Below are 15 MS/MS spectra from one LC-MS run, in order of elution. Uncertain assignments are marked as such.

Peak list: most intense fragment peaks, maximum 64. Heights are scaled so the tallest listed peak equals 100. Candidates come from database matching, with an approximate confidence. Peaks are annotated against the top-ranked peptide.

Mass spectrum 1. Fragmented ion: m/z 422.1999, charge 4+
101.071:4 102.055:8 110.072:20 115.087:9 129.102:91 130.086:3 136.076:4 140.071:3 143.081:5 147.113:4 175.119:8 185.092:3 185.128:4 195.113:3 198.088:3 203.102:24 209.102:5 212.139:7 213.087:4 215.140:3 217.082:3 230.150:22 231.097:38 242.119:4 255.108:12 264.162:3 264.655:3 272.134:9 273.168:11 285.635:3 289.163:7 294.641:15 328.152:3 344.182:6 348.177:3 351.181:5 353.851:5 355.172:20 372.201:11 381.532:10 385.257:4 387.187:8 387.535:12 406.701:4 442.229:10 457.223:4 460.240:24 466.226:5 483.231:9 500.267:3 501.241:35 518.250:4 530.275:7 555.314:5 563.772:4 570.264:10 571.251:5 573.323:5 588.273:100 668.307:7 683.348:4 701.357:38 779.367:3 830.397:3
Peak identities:
  147.113 y1 +K
  518.250 y9(2+)
  668.307 y11(2+) +HY
  143.081 b2 +AA
  351.181 b4 +AH
  779.367 b8
  129.102 y1-18
  130.086 y1-17
  115.087 a2
  101.071 immonium Q
  110.072 immonium H
  136.076 immonium Y
Interpretation: AAAHHYGAQC(+71.04)DKTNK [outside chance, 35%]

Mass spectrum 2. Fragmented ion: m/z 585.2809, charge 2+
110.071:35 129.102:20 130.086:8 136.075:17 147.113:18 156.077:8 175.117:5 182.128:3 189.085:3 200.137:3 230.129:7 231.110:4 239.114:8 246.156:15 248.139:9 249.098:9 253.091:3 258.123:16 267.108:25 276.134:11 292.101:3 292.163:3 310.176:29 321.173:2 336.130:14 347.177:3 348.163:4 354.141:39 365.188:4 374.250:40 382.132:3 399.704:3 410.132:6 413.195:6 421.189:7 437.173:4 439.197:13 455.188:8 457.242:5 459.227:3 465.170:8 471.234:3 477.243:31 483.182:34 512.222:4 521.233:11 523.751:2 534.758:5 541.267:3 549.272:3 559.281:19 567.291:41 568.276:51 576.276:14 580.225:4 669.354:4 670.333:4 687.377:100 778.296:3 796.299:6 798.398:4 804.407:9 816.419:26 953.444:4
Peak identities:
  147.113 y1 +K
  374.250 y3 +AR
  687.377 y6 +PTD
  816.419 y7 +E
  477.243 y8(2+) +H
  534.758 y9(2+) +D
  354.141 b3 +TDH
  483.182 b4 +E
  512.222 b9(2+)
  129.102 y1-18
  130.086 y1-17
  399.704 y7-18(2+)
  336.130 b3-18
  465.170 b4-18
  778.296 b7-18
  189.085 a2
  455.188 a4
  576.276 prec-18(2+)
  239.114 int HE-28
  249.098 int HE-18
  253.091 int DH
  267.108 int HE
  382.132 int DHE
  110.071 immonium H
Interpretation: TDHEPTDARK [secure, 99%]
Molecular formula: C47H76N16O19 | Protein: Glutamyl aminopeptidase (Enpep, P16406) | Species: Mus musculus | Cleavage: one end was not made by the enzyme

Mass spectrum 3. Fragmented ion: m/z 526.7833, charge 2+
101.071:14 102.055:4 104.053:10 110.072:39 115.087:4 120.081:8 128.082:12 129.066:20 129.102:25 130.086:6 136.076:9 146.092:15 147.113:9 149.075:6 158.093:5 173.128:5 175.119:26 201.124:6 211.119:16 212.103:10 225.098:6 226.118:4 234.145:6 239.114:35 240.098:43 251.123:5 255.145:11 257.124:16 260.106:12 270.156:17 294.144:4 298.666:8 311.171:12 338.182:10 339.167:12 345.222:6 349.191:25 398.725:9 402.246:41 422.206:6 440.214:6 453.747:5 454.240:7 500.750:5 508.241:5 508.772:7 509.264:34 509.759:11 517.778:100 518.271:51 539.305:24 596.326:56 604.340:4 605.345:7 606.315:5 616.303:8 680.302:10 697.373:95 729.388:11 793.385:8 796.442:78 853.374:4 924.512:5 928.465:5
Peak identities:
  175.119 y1 +R
  345.222 y3 +GL
  402.246 y4 +G
  539.305 y5 +H
  270.156 y5(2+)
  596.326 y6 +G
  298.666 y6(2+)
  697.373 y7 +T
  349.191 y7(2+)
  796.442 y8 +V
  398.725 y8(2+)
  257.124 b2 +QQ
  158.093 y1-17
  453.747 y9-18(2+)
  454.240 y9-17(2+)
  239.114 b2-18
  240.098 b2-17
  338.182 b3-18
  339.167 b3-17
  440.214 b4-17
  101.071 a1
  517.778 prec-18(2+)
  518.271 prec-17(2+)
  173.128 int VT-28
  201.124 int VT
  110.072 immonium H
Interpretation: QQVTGHGGLR [secure, 99%]
Molecular formula: C43H73N17O14 | Protein: NADH dehydrogenase [ubiquinone] 1 alpha subcomplex subunit 12 (Ndufa12, Q7TMF3) | Species: Mus musculus | Cleavage: one end was not made by the enzyme

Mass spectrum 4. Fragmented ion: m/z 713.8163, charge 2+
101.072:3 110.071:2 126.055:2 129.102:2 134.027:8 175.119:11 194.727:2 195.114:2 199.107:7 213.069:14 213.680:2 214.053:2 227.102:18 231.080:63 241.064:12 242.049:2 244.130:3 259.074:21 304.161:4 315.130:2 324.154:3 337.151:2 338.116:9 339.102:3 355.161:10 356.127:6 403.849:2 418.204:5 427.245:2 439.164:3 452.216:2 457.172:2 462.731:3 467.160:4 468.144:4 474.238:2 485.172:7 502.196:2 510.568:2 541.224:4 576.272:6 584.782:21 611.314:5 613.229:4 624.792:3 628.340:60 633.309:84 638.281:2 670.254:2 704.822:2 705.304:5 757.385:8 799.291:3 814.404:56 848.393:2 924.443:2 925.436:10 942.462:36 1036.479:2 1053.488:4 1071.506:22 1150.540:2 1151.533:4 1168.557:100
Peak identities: no assignments
Interpretation: no reliable match

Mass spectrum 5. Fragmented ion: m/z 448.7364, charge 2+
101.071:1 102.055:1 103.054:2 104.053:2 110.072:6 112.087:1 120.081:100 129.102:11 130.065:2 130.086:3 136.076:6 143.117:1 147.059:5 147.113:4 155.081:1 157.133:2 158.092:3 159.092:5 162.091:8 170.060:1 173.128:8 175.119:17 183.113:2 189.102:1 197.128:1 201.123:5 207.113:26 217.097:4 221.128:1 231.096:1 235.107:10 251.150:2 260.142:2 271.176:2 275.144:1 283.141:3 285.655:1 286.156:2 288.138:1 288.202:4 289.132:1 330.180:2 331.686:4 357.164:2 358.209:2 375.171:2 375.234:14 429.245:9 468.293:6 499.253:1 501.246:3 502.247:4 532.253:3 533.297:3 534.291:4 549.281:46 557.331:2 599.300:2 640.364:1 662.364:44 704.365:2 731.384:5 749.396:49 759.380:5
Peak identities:
  175.119 y1 +R
  288.202 y2 +I
  375.234 y3 +S
  549.281 y4 +C(+71.04)
  275.144 y4(2+)
  662.364 y5 +L
  331.686 y5(2+)
  749.396 y6 +S
  235.107 b2 +FS
  158.092 y1-17
  271.176 y2-17
  358.209 y3-17
  532.253 y4-17
  731.384 y6-18
  217.097 b2-18
  330.180 b3-18
  207.113 a2
  173.128 int SL-28
  183.113 int SL-18
  201.123 int SL
  260.142 int LC(+71.04)-28
  288.138 int LC(+71.04)
  375.171 int SLC(+71.04)
  112.087 immonium R-17
  120.081 immonium F
Interpretation: FSLC(+71.04)SIR [probable, 90%]
Molecular formula: C39H65N11O11S | Protein: Disintegrin and metalloproteinase domain-containing protein 10 (Adam10, O35598) | Species: Mus musculus

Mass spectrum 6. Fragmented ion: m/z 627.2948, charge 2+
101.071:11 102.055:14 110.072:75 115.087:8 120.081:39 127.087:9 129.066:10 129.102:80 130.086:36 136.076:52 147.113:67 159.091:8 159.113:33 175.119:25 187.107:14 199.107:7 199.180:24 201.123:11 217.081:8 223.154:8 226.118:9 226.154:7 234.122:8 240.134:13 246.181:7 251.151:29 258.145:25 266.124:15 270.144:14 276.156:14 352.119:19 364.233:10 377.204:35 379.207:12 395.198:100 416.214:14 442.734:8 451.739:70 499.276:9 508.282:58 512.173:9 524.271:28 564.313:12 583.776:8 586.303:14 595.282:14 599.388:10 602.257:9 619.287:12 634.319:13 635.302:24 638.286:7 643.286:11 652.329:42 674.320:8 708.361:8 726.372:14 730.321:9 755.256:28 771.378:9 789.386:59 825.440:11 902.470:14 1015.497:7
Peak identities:
  147.113 y1 +K
  276.156 y2 +E
  377.204 y3 +T
  524.271 y4 +F
  652.329 y5 +Q
  789.386 y6 +H
  395.198 y6(2+)
  902.470 y7 +L
  451.739 y7(2+)
  508.282 y8(2+) +L
  583.776 y9(2+) +C(+47.98)
  352.119 b3 +SC(+47.98)L
  602.257 b5 +LH
  730.321 b6 +Q
  129.102 y1-18
  130.086 y1-17
  258.145 y2-18
  634.319 y5-18
  635.302 y5-17
  771.378 y6-18
  442.734 y7-18(2+)
  499.276 y8-18(2+)
  223.154 int LH-28
  251.151 int LH
  266.124 int HQ
  364.233 int LLH
  379.207 int LHQ
  101.071 immonium Q
  102.055 immonium E
  110.072 immonium H
  120.081 immonium F
Interpretation: SC(+47.98)LLHQFTEK [probable, 90%]
Molecular formula: C53H84N14O19S | Protein: Ras-related protein Rab-14 (Rab14, Q91V41) | Species: Mus musculus

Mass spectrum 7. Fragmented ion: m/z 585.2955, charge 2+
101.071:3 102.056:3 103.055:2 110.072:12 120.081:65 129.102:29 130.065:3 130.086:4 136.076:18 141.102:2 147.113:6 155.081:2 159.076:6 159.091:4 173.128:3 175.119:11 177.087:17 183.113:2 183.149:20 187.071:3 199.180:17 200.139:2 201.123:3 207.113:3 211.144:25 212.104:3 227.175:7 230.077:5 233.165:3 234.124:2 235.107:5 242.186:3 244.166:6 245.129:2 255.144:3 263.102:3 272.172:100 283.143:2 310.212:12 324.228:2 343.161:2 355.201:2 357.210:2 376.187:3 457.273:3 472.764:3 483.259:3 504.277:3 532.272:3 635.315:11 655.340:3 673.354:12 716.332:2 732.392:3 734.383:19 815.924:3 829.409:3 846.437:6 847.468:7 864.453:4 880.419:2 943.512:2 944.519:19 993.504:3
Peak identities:
  177.087 y2 +SA
  242.186 b2 +LK
  357.210 b3 +D
  504.277 b4 +F
  732.392 b6 +LN(+0.98)
  846.437 b7 +N
  993.504 b8 +F
  159.076 y2-18
  829.409 b7-17
  343.161 int LN(+0.98)N
  376.187 int DFL
  120.081 immonium F
Interpretation: LKDFLN(+0.98)NFSA [favoured, 75%]; alternatively LKDFLNN(+0.98)FSA [outside chance, 5%]

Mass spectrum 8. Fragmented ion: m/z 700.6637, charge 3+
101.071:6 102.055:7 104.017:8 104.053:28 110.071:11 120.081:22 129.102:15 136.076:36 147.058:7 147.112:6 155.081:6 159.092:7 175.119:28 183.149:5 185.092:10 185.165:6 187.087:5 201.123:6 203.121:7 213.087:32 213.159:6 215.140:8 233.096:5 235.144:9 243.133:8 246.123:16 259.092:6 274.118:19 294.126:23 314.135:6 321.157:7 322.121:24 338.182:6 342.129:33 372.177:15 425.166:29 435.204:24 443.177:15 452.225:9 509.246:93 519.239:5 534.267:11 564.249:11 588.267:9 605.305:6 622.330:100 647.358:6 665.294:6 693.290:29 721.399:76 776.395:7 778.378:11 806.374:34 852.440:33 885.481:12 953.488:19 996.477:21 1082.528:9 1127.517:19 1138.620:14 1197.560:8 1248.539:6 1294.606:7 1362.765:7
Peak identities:
  175.119 y1 +R
  338.182 y2 +Y
  452.225 y3 +N
  509.246 y4 +G
  622.330 y5 +I
  721.399 y6 +V
  852.440 y7 +M
  953.488 y8 +T
  1082.528 y9 +E
  1197.560 y10 +D
  1294.606 y11 +P
  322.121 b2 +C(+71.04)F
  435.204 b3 +I
  564.249 b4 +E
  693.290 b5 +E
  806.374 b6 +I
  1248.539 b10
  321.157 y2-17
  605.305 y5-17
  147.058 a1
  294.126 a2
  665.294 a5
  778.378 a6
  185.092 int PD-28
  185.165 int VI-28
  213.087 int PD
  213.159 int VI
  215.140 int IE-28
  233.096 int TM
  243.133 int IE
  259.092 int EE
  342.129 int PDE
  372.177 int IEE
  443.177 int PDET
  102.055 immonium E
  104.053 immonium M
  120.081 immonium F
  136.076 immonium Y
Interpretation: C(+71.04)FIEEIPDETMVIGNYR [favoured, 70%]

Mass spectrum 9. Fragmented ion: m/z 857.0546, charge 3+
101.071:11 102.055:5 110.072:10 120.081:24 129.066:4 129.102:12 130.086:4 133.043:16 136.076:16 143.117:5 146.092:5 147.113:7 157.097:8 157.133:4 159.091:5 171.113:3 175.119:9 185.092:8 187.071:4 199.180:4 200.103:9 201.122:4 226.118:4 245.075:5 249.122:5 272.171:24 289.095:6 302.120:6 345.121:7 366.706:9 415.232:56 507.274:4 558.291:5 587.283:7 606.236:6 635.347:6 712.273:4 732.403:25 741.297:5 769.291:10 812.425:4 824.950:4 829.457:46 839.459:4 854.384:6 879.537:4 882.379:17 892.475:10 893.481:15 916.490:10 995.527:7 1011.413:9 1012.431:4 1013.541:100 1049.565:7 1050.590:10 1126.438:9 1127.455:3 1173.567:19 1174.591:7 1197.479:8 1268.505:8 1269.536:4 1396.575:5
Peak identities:
  175.119 y1 +R
  272.171 y2 +P
  635.347 y5 +SYI
  732.403 y6 +P
  366.706 y6(2+)
  829.457 y7 +P
  415.232 y7(2+)
  916.490 y8 +S
  1013.541 y9 +P
  507.274 y9(2+)
  1173.567 y10 +C(+57.02)
  587.283 y10(2+)
  171.113 b2 +GI
  606.236 b5 +FC(+47.98)H
  769.291 b6 +Y
  882.379 b7 +L
  1011.413 b8 +E
  1126.438 b9 +D
  1197.479 b10 +A
  1268.505 b11 +A
  1396.575 b12 +Q
  812.425 y7-17
  995.527 y9-18
  143.117 a2
  741.297 a6
  854.384 a7
  157.097 int PS-28
  185.092 int PS
  187.071 int DA
  200.103 int AQ
  245.075 int ED
  289.095 int QC(+57.02)
  345.121 int C(+57.02)PS
  558.291 int PPSYI
  101.071 immonium Q
  102.055 immonium E
  110.072 immonium H
  120.081 immonium F
  133.043 immonium C(cam)
  136.076 immonium Y
Interpretation: GIFC(+47.98)HYLEDAAQC(+57.02)PSPPSYIPR [probable, 85%]
Molecular formula: C113H165N29O36S2 | Protein: UDP-glucuronosyltransferase 1A7 (Ugt1a7, Q6ZQM8) | Species: Mus musculus

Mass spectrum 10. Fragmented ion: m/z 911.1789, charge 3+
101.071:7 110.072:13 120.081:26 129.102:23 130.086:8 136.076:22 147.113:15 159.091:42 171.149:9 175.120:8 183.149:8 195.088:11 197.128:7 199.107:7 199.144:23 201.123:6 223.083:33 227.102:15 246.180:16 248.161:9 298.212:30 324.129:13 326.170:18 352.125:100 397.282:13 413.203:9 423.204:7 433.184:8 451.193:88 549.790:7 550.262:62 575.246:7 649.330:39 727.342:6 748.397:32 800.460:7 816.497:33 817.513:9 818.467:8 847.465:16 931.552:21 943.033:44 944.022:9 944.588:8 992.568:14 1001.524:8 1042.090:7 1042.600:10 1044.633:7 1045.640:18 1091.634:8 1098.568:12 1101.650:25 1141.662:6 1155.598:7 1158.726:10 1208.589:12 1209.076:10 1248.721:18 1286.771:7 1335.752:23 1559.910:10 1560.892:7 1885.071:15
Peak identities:
  147.113 y1 +K
  246.180 y2 +V
  816.497 y7
  944.588 y8 +K
  1045.640 y9 +T
  1158.726 y10 +L
  1286.771 y11 +Q
  1885.071 y16
  943.033 y16(2+)
  992.568 y17(2+) +V
  1091.634 y19(2+) +VV
  223.083 b2 +(+27.99)-GH
  352.125 b3 +E
  451.193 b4 +V
  550.262 b5 +V
  649.330 b6 +V
  748.397 b7 +V
  847.465 b8 +V
  129.102 y1-18
  130.086 y1-17
  433.184 b4-18
  195.088 a2
  324.129 a3
  171.149 int VV-28
  197.128 int VP
  199.107 int PE-28
  199.144 int VV
  227.102 int PE
  298.212 int VVV
  326.170 int VPE
  397.282 int VVVV
  413.203 int PEVS
  727.342 int PEVSWQ
  101.071 immonium Q
  110.072 immonium H
  120.081 immonium F
  159.091 immonium W
Interpretation: (+27.99)-GHEVVVVVPEVSWQLTKPLNFVVK [probable, 90%]
Molecular formula: C129H203N31O34 | Protein: UDP-glucuronosyltransferase 1A7 (Ugt1a7, Q6ZQM8) | Species: Mus musculus

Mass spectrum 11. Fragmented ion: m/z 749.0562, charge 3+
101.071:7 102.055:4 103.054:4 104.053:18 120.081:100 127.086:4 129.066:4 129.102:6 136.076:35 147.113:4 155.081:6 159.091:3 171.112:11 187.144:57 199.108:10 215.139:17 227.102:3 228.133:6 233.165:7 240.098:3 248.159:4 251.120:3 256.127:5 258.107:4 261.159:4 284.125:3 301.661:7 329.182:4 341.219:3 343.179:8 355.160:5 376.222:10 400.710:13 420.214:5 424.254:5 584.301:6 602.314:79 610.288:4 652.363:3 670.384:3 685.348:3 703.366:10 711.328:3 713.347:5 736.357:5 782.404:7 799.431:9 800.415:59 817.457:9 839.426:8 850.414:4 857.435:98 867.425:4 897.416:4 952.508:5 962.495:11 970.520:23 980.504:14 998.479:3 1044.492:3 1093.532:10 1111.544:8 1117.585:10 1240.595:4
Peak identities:
  147.113 y1 +K
  248.159 y2 +T
  376.222 y4 +GA
  602.314 y6 +PE
  301.661 y6(2+)
  703.366 y7 +T
  800.415 y8 +P
  400.710 y8(2+)
  857.435 y9 +G
  970.520 y10 +L
  1117.585 y11 +F
  215.139 b2 +TI
  329.182 b4 +GG
  670.384 b7 +ILD
  980.504 b9 +FY
  129.102 y1-18
  584.301 y6-18
  685.348 y7-18
  343.179 y7-18(2+)
  782.404 y8-18
  839.426 y9-18
  420.214 y9-18(2+)
  952.508 y10-18
  424.254 b5-18
  652.363 b7-18
  799.431 b8-18
  962.495 b9-18
  187.144 a2
  101.071 int GA-28
  127.086 int GP-28
  129.066 int GA
  155.081 int GP
  171.112 int IG
  199.108 int PT
  227.102 int PE
  228.133 int IGG
  233.165 int FL-28
  240.098 int EGA-18
  256.127 int GPT
  258.107 int EGA
  261.159 int FL
  284.125 int PEG
  341.219 int IGGI
  355.160 int PEGA
  102.055 immonium E
  104.053 immonium M
  120.081 immonium F
  136.076 immonium Y
Interpretation: TIGGILDFYM(+15.99)FLGPTPEGATK at M+1 [probable, 90%]
Molecular formula: C104H158N22O31S | Protein: Sucrase-isomaltase, intestinal (Sis, F8VQM5) | Species: Mus musculus

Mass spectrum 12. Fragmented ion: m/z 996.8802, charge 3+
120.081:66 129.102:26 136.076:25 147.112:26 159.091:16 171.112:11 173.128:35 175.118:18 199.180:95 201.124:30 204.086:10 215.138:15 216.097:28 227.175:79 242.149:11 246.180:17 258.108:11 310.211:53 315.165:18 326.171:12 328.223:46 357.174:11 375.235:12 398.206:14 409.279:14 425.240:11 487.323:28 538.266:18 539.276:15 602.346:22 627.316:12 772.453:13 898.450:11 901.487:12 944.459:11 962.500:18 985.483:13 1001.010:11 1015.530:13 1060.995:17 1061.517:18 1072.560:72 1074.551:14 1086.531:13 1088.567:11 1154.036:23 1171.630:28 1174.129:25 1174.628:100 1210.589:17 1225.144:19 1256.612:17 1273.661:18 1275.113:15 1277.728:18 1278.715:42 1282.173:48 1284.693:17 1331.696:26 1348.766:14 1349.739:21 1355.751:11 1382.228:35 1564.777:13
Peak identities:
  147.112 y1 +K
  246.180 y2 +V
  487.323 y4 +QL
  602.346 y5 +D
  772.453 y7 +AV
  901.487 y8 +E
  1015.530 y9 +N
  1072.560 y10 +G
  1171.630 y11 +V
  1284.693 y12 +L
  1355.751 y13 +A
  1174.129 y22(2+)
  227.175 b2 +LI
  328.223 b3 +T
  129.102 y1-18
  310.211 b3-18
  409.279 b4-18
  199.180 a2
  171.112 int AV
  173.128 int TV-28
  201.124 int TV
  215.138 int IT
  216.097 int NT
  242.149 int QL
  315.165 int TVN
  326.171 int PDL
  357.174 int DQL
  425.240 int PDLV
  120.081 immonium F
Interpretation: LITVNTPDLVLFVGEALVGNEAVDQLVK and a sodium ion in place of a proton (+21.982 Da), position not fixed by the fragments [probable, 90%]
Protein: Signal recognition particle receptor subunit alpha (Srpra, Q9DBG7) | Species: Mus musculus

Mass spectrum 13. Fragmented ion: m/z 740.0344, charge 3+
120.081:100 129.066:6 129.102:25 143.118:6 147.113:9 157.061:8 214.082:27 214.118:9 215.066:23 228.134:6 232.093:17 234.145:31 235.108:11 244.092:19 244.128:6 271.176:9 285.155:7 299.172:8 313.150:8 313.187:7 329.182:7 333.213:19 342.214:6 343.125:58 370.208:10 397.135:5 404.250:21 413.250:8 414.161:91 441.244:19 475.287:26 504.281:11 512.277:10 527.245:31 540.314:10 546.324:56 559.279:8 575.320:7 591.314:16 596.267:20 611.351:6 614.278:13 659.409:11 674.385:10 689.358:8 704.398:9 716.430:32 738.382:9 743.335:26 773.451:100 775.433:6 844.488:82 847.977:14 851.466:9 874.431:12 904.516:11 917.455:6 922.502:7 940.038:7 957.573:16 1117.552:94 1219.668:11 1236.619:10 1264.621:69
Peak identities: no assignments
Interpretation: none found

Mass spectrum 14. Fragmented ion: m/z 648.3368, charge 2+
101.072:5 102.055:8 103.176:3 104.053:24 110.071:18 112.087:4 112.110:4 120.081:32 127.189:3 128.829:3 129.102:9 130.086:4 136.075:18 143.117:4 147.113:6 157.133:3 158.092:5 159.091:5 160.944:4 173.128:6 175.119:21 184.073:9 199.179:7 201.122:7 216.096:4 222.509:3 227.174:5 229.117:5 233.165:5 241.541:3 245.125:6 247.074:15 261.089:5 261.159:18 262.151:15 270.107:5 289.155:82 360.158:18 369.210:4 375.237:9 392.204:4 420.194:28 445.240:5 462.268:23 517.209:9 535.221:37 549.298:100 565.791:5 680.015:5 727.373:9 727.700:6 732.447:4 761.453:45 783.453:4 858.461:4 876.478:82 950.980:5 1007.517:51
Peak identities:
  175.119 y1 +R
  262.151 y2 +S
  375.237 y3 +L
  462.268 y4 +S
  549.298 y5 +S
  761.453 y7 +LV
  876.478 y8 +D
  1007.517 y9 +M
  289.155 b2 +(+27.99)-FI
  420.194 b3 +M
  535.221 b4 +D
  158.092 y1-17
  245.125 y2-17
  445.240 y4-17
  858.461 y8-18
  517.209 b4-18
  261.159 a2
  392.204 a3
  173.128 int SL-28
  201.122 int SL
  229.117 int DL
  247.074 int MD
  360.158 int IMD
  104.053 immonium M
  112.087 immonium R-17
  120.081 immonium F
Interpretation: (+27.99)-FIMDLVSSLSR [probable, 90%]
Molecular formula: C57H94N14O18S | Protein: Neprilysin (Mme, Q61391) | Species: Mus musculus

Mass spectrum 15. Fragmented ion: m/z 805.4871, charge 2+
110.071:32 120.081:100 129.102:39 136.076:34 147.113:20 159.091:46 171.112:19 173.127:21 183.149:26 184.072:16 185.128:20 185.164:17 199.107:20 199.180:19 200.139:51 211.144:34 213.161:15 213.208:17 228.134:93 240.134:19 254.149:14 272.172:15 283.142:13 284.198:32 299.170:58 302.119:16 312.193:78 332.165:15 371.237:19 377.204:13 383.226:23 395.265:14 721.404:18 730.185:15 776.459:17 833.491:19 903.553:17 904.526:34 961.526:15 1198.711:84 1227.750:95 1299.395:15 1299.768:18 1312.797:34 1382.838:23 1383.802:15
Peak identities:
  272.172 y2 +PR
  371.237 y3 +V
  833.491 y7
  904.526 y8 +A
  1227.750 y11 +PLI
  199.107 b2 +(+27.99)-AV
  312.193 b3 +L
  383.226 b4 +A
  171.112 a2
  284.198 a3
  395.265 int LAPL
  136.076 immonium Y
Interpretation: (+27.99)-AVLAPLIALVYSVPR [probable, 85%]
Molecular formula: C77H128N18O19 | Protein: Thioredoxin-related transmembrane protein 2 (Tmx2, Q9D710) | Species: Mus musculus

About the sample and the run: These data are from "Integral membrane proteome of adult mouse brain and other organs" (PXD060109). Sample origin: Mus musculus. Experimental condition: genotype: wild type; material: intestine; extract: integral membrane fraction (carbonate-extracted); time: adult. Peptides were generated by digestion with trypsin.